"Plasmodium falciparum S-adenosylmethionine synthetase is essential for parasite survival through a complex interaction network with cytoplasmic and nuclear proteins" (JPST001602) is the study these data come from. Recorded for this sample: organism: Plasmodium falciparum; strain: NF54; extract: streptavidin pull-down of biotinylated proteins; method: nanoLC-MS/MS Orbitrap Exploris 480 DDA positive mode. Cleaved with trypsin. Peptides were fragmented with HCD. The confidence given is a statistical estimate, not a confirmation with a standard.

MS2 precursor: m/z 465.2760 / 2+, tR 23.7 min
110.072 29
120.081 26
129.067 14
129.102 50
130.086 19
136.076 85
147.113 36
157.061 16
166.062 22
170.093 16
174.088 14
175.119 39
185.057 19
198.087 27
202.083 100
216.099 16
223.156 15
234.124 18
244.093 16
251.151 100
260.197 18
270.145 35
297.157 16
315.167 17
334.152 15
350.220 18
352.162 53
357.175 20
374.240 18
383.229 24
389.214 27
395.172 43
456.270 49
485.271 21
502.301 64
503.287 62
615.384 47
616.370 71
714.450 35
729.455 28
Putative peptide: QSVILVDR
Match probability: 99%
Other candidates: none found
Mods: none | Error: +3.5 ppm | Cleavages seen: 5 of 7 | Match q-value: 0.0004 | Neutral mass: 928.537 Da
Ion assignments: 175.12 is y1; 198.09 is b2-H2O; 216.10 is b2; 297.16 is b3-H2O; 315.17 is b3; 389.21 is y3; 456.27 is parent-H2O++; 485.27 is y4-NH3; 502.30 is y4; 615.38 is y5; 714.45 is y6